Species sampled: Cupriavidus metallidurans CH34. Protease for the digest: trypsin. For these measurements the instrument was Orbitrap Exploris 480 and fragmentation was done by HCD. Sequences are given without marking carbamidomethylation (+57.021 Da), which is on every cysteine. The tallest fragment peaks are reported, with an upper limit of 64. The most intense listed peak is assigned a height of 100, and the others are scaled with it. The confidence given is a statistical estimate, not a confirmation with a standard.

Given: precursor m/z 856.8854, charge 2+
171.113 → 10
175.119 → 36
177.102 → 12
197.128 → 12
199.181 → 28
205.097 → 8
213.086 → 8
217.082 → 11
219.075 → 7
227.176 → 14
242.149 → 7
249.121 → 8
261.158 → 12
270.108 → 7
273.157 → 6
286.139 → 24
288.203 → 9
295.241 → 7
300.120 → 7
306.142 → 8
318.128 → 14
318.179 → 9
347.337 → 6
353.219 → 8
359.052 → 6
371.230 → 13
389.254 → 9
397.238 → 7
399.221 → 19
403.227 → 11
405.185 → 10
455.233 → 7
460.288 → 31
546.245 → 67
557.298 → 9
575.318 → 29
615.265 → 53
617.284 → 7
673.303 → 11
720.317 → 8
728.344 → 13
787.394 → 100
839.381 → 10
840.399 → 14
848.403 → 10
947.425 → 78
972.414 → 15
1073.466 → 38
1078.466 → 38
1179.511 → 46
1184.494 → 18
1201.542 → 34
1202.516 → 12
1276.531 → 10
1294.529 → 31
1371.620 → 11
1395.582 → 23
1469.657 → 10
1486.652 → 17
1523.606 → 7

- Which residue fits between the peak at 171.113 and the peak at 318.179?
  The match is phenylalanine (F): gap 147.066, residue mass 147.068.

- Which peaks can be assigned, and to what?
  * 175.119 = y1
* 288.203 = y2
* 389.254 = y3
* 460.288 = y4
* 575.318 = y5
* 787.394 = y7
* 947.425 = y8
* 1078.466 = y9
* 1179.511 = y10
* 1294.529 = y11
* 1395.582 = y12
* 171.113 = b2
* 318.179 = b3
* 557.298 = y5-H2O
* 1276.531 = y11-H2O
* 617.284 = b6-H2O
* 177.102 = GF-CO internal
* 205.097 = GF internal
* 213.086 = PD internal
* 217.082 = TD internal
* 249.121 = FT internal
* 300.120 = TDT-H2O internal
* 318.128 = TDT internal

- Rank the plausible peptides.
  * LGFTDTMCPDDATLR: confident

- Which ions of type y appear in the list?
  y1, y2, y3, y4, y5, y7, y8, y9, y10, y11 and y12.

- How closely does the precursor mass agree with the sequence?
  The mass error is +1.0 ppm, as the calculated m/z is 856.8846.

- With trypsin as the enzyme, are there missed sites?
  Missed cleavages: none.